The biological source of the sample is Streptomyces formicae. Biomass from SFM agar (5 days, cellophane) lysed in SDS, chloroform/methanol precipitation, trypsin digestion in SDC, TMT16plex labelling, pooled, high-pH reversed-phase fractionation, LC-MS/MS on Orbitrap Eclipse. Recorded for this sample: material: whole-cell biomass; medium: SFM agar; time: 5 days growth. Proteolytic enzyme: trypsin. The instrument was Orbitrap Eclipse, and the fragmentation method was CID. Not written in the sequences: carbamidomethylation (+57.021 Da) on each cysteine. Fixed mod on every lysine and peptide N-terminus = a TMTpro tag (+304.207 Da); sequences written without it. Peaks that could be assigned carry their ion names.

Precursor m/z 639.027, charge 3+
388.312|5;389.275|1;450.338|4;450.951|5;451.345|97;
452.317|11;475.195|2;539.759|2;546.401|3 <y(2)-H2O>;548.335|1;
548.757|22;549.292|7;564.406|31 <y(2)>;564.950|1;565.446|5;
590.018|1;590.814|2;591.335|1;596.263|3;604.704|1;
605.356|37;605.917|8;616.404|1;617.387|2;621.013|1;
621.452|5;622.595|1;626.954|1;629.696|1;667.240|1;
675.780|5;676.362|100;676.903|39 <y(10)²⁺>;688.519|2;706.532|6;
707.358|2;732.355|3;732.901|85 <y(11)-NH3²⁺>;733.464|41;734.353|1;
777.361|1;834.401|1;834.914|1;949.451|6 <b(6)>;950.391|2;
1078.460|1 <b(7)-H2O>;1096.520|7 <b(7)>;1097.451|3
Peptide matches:
1. EEDVDGFLAALK (confidence 0.90)
Mods: only the fixed ones
Formula: C74[13C]14H141N15[15N]4O27
Calculated monoisotopic mass: 1914.0595 Da
Explained intensity: 30%
Backbone bonds with an ion: 4 of 11
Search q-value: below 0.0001
Observed mass: 1914.059 Da
Stretches of unproven order: E1-E2, D3-G6, L8-A10, L11-K12